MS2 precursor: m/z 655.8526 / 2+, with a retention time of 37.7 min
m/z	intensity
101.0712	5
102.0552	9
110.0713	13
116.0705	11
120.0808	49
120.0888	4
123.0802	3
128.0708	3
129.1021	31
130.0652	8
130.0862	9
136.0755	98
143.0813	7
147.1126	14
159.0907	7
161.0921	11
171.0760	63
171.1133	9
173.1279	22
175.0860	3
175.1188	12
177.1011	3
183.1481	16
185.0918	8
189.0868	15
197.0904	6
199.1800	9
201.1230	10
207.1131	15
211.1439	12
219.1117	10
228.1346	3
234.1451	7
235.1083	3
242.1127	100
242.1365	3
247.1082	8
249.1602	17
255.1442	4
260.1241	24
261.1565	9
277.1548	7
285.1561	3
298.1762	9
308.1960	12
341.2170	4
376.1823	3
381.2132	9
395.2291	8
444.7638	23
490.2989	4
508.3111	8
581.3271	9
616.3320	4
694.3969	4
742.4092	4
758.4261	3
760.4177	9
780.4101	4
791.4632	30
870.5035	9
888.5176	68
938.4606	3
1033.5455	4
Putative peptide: STAYPPLSLFSK
Confidence: 99%
PTMs: none | Molecular formula: C62H95N13O18 | Calculated mass: 1309.6918 Da | Precursor mass error: -0.9 ppm | Share of listed intensity explained: 75% | Backbone bonds with an ion: 8 of 11 | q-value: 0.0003 | Order taken from the database: S1-T2, P6-L7, S8-L9
Fragment matches: 120.0808 F immonium, 129.1021 y1-H2O, 130.0862 y1-NH3, 136.0755 Y immonium, 147.1126 y1, 161.0921 a2, 171.0760 b2-H2O, 173.1279 int. LS-CO, 183.1481 int. PL-CO, 189.0868 b2, 201.1230 int. LS, 207.1131 int. AY-CO, 211.1439 int. PL, 234.1451 y2, 235.1083 int. AY, 242.1127 b3-H2O, 260.1241 b3, 298.1762 int. PLS, 308.1960 int. PPL, 381.2132 y3, 395.2291 int. PPLS, 444.7638 y8++, 508.3111 int. PPLSL, 581.3271 y5, 791.4632 y7, 870.5035 y8-H2O, 888.5176 y8

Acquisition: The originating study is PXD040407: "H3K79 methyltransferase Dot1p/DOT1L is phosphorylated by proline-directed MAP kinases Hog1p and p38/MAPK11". Sample source (organism): Saccharomyces cerevisiae. Conditions of this sample: material: purified Dot1p protein (gel band). The protease used was trypsin. Instrument = Q Exactive HF.